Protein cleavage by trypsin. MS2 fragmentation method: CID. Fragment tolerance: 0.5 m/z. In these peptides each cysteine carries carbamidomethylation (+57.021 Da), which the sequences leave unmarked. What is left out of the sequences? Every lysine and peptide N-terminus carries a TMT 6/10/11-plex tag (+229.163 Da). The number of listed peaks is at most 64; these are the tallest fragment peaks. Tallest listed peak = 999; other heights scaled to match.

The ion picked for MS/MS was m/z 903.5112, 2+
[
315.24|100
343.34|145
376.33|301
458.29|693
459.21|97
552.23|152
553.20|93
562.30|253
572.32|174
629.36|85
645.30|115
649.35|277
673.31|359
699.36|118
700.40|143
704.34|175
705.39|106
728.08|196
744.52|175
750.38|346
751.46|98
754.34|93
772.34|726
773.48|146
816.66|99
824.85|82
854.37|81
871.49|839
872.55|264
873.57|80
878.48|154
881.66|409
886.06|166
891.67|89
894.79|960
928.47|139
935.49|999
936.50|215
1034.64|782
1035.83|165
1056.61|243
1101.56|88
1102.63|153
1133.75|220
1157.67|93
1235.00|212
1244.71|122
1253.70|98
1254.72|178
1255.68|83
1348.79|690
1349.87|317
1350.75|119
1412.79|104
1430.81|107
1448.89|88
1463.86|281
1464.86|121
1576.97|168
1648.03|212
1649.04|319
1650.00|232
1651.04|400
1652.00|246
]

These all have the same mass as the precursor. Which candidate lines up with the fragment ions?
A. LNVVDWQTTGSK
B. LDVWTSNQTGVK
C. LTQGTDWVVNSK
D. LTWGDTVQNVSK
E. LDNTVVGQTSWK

E, peptide LDNTVVGQTSWK.

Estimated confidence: 0.99
Interpreted peaks: 376.33 = y1, 562.30 = y2, 649.35 = y3, 750.38 = y4, 878.48 = y5, 935.49 = y6, 1034.64 = y7, 1133.75 = y8, 1348.79 = y10, 1463.86 = y11, 343.34 = b1, 458.29 = b2, 572.32 = b3, 673.31 = b4, 772.34 = b5, 871.49 = b6, 928.47 = b7, 1056.61 = b8, 1157.67 = b9, 1244.71 = b10, 1430.81 = b11, 754.34 = b5-H2O, 854.37 = b6-NH3, 1412.79 = b11-H2O, 315.24 = a1, 645.30 = a4, 744.52 = a5, 894.79 = p-H2O²⁺, 459.21 = b2+i, 751.46 = y4+i, 773.48 = b5+i, 872.55 = b6+i, 936.50 = y6+i, 1035.83 = y7+i, 1349.87 = y10+i, 1464.86 = y11+i